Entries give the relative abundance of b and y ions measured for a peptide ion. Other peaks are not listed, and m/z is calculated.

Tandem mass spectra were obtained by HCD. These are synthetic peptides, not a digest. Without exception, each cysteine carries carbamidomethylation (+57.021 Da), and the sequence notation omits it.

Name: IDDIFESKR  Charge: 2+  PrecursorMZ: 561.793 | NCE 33
• [175.119, 22.3] y1
• [229.118, 32.5] b2
• [303.214, 3.5] y2
• [333.682, 6.9] y5 2+
• [344.145, 68.6] b3
• [390.246, 18.6] y3
• [447.738, 23.0] y7 2+
• [457.229, 3.6] b4
• [505.251, 28.3] y8 2+
• [519.289, 29.0] y4
• [604.298, 1.1] b5
• [666.357, 100.0] y5
• [779.441, 25.2] y6
• [894.468, 49.4] y7
• [1009.495, 55.1] y8

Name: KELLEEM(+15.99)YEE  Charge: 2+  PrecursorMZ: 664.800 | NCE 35
• [148.060, 100.0] y1
• [258.145, 24.8] b2
• [371.229, 31.0] b3
• [371.703, 2.9] b6 2+
• [445.220, 4.9] b7 2+
• [484.313, 41.9] b4
• [587.202, 3.0] y4
• [613.356, 28.8] b5
• [742.398, 46.4] b6
• [889.434, 54.4] b7
• [1052.497, 20.7] b8
• [1181.539, 4.0] b9

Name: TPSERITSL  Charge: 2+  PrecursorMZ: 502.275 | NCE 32
• [132.102, 17.0] y1
• [199.108, 12.7] b2
• [219.134, 19.0] y2
• [286.140, 3.7] b3
• [286.145, 3.7] b5 2+
• [320.182, 1.6] y3
• [342.687, 8.3] b6 2+
• [393.211, 4.1] b7 2+
• [436.727, 5.9] b8 2+
• [451.751, 85.8] y8 2+
• [571.283, 3.7] b5
• [589.367, 6.7] y5
• [684.367, 10.8] b6
• [718.409, 15.6] y6
• [785.415, 8.1] b7
• [805.441, 100.0] y7
• [872.447, 7.5] b8
• [902.494, 25.2] y8

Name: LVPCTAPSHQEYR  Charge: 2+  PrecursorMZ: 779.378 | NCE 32
• [175.119, 1.9] y1
• [213.160, 1.7] b2
• [338.182, 9.0] y2
• [458.717, 4.5] y7 2+
• [494.236, 1.8] y8 2+
• [595.283, 2.2] y4
• [624.775, 12.6] y10 2+
• [673.301, 100.0] y11 2+
• [722.836, 1.6] y12 2+
• [732.342, 4.2] y5
• [916.427, 50.1] y7
• [987.464, 15.4] y8
• [1088.512, 22.8] y9
• [1248.543, 5.7] y10
• [1345.595, 14.0] y11

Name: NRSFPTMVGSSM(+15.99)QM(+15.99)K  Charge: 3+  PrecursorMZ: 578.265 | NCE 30
• [147.113, 13.1] y1
• [294.148, 4.0] y2
• [301.656, 3.1] b5 2+
• [352.180, 6.6] b6 2+
• [372.157, 3.1] y6 2+
• [400.667, 3.8] y7 2+
• [417.700, 8.1] b7 2+
• [450.202, 9.9] y8 2+
• [467.234, 6.4] b8 2+
• [505.252, 34.9] b4
• [656.274, 15.1] y5
• [703.352, 66.5] b6
• [720.324, 3.1] b13 2+
• [743.306, 17.1] y6
• [800.328, 90.3] y7
• [834.393, 100.0] b7
• [899.396, 28.5] y8
• [933.461, 8.8] b8

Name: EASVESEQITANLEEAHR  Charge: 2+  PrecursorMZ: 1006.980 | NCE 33
• [175.119, 16.1] y1
• [201.087, 5.9] b2
• [288.119, 16.1] b3
• [312.178, 12.0] y2
• [383.215, 17.4] y3
• [387.187, 7.6] b4
• [512.258, 17.0] y4
• [516.230, 5.5] b5
• [603.262, 1.9] b6
• [641.300, 16.9] y5
• [732.305, 1.8] b7
• [754.384, 14.7] y6
• [813.890, 1.7] y14 2+
• [860.363, 7.1] b8
• [863.424, 2.9] y15 2+
• [868.427, 30.3] y7
• [906.940, 2.0] y16 2+
• [939.464, 38.7] y8
• [942.458, 1.5] y17 2+
• [973.447, 2.0] b9
• [1040.512, 100.0] y9
• [1153.596, 41.5] y10
• [1281.655, 32.4] y11
• [1410.697, 11.8] y12
• [1497.729, 22.7] y13
• [1626.772, 9.5] y14